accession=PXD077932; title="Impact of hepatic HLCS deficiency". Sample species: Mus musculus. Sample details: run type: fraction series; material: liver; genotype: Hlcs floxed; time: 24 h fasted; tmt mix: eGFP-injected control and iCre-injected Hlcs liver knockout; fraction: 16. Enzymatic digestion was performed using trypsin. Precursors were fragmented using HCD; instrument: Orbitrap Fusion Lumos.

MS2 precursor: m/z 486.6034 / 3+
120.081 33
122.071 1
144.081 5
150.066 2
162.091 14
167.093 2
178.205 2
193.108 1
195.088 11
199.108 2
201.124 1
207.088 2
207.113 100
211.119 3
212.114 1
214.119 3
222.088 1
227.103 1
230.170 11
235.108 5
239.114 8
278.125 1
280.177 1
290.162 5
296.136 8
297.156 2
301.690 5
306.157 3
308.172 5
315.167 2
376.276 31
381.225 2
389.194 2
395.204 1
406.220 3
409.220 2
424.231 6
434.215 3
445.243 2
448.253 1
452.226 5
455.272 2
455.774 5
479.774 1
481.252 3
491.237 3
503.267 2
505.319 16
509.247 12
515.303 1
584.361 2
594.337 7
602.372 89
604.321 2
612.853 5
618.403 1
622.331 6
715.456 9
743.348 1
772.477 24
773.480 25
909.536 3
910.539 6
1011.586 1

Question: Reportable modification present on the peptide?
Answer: Yes. Modification(s): a TMT 6/10/11-plex tag on K12.

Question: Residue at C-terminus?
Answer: That is lysine (K).

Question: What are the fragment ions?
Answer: 120.081 = immonium F | 167.093 = internal HG-CO | 195.088 = internal HG | 199.108 = internal PE-CO | 201.124 = internal VT | 207.113 = a2 | 211.119 = internal TH-CO | 214.119 = internal GGV | 227.103 = internal PE | 230.170 = whole tag | 235.108 = b2 | 239.114 = internal TH | 278.125 = internal THG-H2O | 296.136 = internal THG | 301.690 = y3++ | 308.172 = internal HGL | 315.167 = internal GGVT | 376.276 = y1 | 395.204 = internal GVTH | 409.220 = internal THGL | 455.272 = y6++ | 505.319 = y2 | 584.361 = y3-H2O | 602.372 = y3 | 715.456 = y4 | 743.348 = b8 | 772.477 = y5 | 909.536 = y6

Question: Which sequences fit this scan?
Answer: SFGGVTHGLPEK[TMT6plex], 0.99

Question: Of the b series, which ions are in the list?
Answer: b2 and b8.

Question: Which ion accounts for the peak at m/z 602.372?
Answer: m/z 602.372 corresponds to y3, i.e. the last 3 residues (PEK), charge 1+.

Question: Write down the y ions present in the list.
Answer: y1, y2, y3, y4, y5 and y6.

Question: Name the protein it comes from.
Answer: Very long-chain specific acyl-CoA dehydrogenase, mitochondrial (Acadvl, P50544), residues 288 to 299.